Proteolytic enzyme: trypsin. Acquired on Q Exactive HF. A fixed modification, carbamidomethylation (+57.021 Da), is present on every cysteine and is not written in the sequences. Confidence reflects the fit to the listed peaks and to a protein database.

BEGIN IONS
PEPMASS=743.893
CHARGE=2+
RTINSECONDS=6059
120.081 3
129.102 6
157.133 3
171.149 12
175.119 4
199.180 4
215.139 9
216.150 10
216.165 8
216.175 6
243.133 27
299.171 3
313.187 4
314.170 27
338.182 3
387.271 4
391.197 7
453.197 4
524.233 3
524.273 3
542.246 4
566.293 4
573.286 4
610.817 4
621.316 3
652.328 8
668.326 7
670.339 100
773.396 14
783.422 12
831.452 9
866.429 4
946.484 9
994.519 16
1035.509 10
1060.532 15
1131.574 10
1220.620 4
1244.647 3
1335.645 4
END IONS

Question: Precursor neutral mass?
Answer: Neutral mass: 1485.771 Da; formula: (m/z − 1.00728) × 2.

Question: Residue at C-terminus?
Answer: The residue is lysine (K).

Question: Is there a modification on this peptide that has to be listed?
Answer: Modifications to report: none.

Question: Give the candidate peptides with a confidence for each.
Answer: IEAINYLPPEEAK
P(correct): 0.99
Other possibilities: none

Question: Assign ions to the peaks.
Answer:
670.34: y6
243.13: b2
314.17: b3
994.52: b9-NH3
1060.53: y9
783.42: y7
946.48: y8
215.14: a2
652.33: y6-H2O
391.20: int(INY)
129.10: y1-H2O
453.20: int(PPEE)
573.29: y5
299.17: int(AIN)
1244.65: y11
524.23: int(PPEEA)
524.27: b5-NH3
Probable co-eluting peptide: VVNALGEPIDGKGPIEATEYR [z=3] - y1 175.12, b3 313.19, y2 338.18, y9 1035.51, y11 1220.62, y12 1335.65